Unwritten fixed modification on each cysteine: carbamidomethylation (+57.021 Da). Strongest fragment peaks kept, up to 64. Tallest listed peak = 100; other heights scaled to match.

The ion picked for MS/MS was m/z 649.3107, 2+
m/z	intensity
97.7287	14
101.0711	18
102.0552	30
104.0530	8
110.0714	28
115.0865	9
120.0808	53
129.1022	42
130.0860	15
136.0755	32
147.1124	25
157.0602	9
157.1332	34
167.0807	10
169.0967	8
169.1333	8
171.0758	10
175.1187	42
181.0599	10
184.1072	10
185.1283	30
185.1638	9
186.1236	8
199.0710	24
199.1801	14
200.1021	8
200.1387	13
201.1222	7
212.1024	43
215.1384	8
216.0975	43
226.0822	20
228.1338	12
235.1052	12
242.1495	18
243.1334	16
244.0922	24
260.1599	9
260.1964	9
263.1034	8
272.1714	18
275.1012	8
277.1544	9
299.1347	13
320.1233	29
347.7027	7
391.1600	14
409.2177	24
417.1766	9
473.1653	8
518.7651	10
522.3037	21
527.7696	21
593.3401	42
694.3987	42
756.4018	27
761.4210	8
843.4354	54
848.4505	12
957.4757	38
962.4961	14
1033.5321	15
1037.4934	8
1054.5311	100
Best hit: NEPNSYAISFR (confident)
Formula: C57H84N16O19; Monoisotopic mass: 1296.6099 Da; Precursor mass error: -2.3 ppm; Cleavages seen: 8 of 10; Measured neutral mass: 1296.607 Da; Order taken from the database: N1-E2, S9-F10
Fragment assignments: 1054.53 y9; 843.44 y7; 120.08 F immonium; 212.10 int PN; 216.10 a2; 175.12 y1; 593.34 y5; 957.48 y8; 157.13 int AI-CO; 136.08 Y immonium; 185.13 int AI; 102.06 E immonium; 756.40 y6; 409.22 y3; 244.09 b2; 527.77 y9²⁺; 522.30 y4; 226.08 b2-H2O; 299.13 int PNS; 235.11 int YA; 184.11 int PN-CO; 518.77 y9-H2O²⁺; 201.12 int IS

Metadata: Source species: Mus musculus. Sample conditions: material: whole brain; genotype: wild type (Grb2 fl/fl control). Digestion of the proteins employed trypsin. Data were collected with HCD fragmentation on Q Exactive Plus.